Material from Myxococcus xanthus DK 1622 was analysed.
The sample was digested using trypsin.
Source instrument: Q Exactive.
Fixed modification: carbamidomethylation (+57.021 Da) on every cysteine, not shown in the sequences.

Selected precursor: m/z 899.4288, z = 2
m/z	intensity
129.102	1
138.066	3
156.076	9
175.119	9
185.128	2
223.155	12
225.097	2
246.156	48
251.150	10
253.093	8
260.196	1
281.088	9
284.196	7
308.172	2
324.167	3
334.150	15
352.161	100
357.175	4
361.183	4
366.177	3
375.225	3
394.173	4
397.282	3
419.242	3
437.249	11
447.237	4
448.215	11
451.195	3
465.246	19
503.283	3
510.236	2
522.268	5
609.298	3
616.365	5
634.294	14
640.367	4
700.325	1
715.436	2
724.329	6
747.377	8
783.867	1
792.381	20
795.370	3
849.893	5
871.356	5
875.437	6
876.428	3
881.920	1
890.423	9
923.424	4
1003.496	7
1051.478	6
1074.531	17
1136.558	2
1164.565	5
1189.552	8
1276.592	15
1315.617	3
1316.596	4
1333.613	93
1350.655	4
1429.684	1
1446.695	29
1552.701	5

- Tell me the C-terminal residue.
  Residue: arginine (R).

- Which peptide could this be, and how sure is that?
  VDHIGSDAQQLWSDAR
Probability correct: 0.99

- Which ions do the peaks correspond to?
  175.119 y1; 246.156 y2; 361.183 y3; 448.215 y4; 634.294 y5; 747.377 y6; 875.437 y7; 1003.496 y8; 1074.531 y9; 1189.552 y10; 1276.592 y11; 1333.613 y12; 1446.695 y13; 792.381 y14++; 849.893 y15++; 352.161 b3; 465.246 b4; 522.268 b5; 609.298 b6; 724.329 b7; 795.370 b8; 923.424 b9; 1051.478 b10; 1164.565 b11; 1350.655 b12; 1552.701 b14; 1316.596 y12-NH3; 783.867 y14-NH3++; 334.150 b3-H2O; 447.237 b4-H2O; 324.167 a3; 437.249 a4; 890.423 parent-H2O++; 223.155 internal HI-CO; 225.097 internal DH-CO; 251.150 internal HI; 253.093 internal DH; 308.172 internal HIG; 366.177 internal DHI

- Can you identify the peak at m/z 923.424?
  m/z 923.424 corresponds to b9, i.e. the first 9 residues (VDHIGSDAQ), charge 1+.

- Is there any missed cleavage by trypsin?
  Missed cleavages: none.